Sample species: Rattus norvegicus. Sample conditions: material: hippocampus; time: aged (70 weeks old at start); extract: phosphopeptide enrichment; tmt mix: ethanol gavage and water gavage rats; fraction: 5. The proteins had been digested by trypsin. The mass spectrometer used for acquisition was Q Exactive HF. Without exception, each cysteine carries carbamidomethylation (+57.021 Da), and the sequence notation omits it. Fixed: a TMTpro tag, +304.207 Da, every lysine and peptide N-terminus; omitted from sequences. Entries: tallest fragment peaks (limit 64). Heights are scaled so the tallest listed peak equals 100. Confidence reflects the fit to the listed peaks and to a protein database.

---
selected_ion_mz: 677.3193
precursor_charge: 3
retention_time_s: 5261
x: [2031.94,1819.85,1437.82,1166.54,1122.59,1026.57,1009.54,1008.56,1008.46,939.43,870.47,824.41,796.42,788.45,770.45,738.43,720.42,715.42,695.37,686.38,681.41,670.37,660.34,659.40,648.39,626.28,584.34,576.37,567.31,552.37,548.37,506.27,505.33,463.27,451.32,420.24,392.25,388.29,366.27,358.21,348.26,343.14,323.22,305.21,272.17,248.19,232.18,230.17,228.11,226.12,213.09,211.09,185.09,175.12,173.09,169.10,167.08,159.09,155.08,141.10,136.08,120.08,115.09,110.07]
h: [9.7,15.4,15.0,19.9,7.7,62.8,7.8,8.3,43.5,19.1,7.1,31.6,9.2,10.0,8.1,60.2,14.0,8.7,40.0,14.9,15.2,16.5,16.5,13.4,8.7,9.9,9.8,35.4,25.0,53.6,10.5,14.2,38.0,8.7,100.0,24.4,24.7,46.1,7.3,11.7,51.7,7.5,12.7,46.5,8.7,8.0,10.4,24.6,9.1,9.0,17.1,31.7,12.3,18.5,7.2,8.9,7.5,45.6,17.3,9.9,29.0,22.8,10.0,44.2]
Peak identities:
  120.08 imm(F)
  159.09 imm(W)
  305.21 whole tag
  392.25 a(1)+
  420.24 b(1)+
  451.32 y(1)+
  552.37 y(2)+
  567.31 b(2)+
  681.41 y(3)+
  695.37 b(3)+
  720.42 y(4)-H2O+
  738.43 y(4)+
  796.42 a(4)+
  824.41 b(4)+
  939.43 b(5)+
  1008.46 b(6)-H3PO4+
Suggested sequence: DFQEDS(+79.97)WGETK (0.99)
Elemental formula: C74[13C]14H131N16[15N]4O32P; Calculated monoisotopic mass: 2028.9327 Da; Precursor error: +1.7 ppm; Explained intensity: 42%; Backbone bonds with an ion: 9 of 10; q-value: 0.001; Neutral mass: 2028.936 Da; Order not shown by the fragments: S6-W7